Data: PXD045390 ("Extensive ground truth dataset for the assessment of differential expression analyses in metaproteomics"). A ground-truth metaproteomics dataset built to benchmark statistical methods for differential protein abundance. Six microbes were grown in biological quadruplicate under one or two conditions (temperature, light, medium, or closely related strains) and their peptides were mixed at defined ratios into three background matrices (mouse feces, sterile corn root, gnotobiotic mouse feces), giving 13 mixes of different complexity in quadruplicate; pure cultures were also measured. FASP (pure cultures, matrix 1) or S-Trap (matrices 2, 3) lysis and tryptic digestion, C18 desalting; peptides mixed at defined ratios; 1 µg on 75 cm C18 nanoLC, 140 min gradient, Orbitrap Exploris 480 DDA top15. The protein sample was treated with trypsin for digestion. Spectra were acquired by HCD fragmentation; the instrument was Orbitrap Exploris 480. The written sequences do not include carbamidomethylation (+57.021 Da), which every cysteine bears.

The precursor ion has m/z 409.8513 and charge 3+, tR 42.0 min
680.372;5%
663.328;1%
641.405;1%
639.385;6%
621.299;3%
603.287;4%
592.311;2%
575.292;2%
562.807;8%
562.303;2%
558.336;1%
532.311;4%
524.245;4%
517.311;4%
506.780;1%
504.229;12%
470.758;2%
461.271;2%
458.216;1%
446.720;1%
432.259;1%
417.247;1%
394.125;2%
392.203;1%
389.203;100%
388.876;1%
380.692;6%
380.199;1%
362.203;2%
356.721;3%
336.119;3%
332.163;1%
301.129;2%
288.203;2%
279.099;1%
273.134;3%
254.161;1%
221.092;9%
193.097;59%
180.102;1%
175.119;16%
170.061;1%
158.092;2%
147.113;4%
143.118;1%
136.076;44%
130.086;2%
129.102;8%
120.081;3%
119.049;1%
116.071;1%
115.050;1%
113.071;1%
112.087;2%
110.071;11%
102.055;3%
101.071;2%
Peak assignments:
175.12 → y1 +R
524.25 → y4 +GYE
389.20 → y6^2+ +PR
446.72 → y7^2+ +D
504.23 → y8^2+ +D
221.09 → b2 +GY
336.12 → b3 +D
158.09 → y1-NH3
332.16 → y5-NH3^2+
380.20 → y6-H2O^2+
380.69 → y6-NH3^2+
193.10 → a2
254.16 → internal-PR
279.10 → internal-YD
394.13 → internal-YDD
603.29 → internal-PRGYE
102.06 → Imm-E
112.09 → Imm-R-NH3
136.08 → Imm-Y
Match: GYDDPRGYER
Estimated confidence: high
Lower-ranked matches: n/a
Elemental formula: C52H74N16O19
Theoretical neutral mass: 1226.5316 Da
Precursor mass error: +0.4 ppm
Matched intensity: 74%
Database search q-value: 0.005
Precursor neutral mass: 1226.532 Da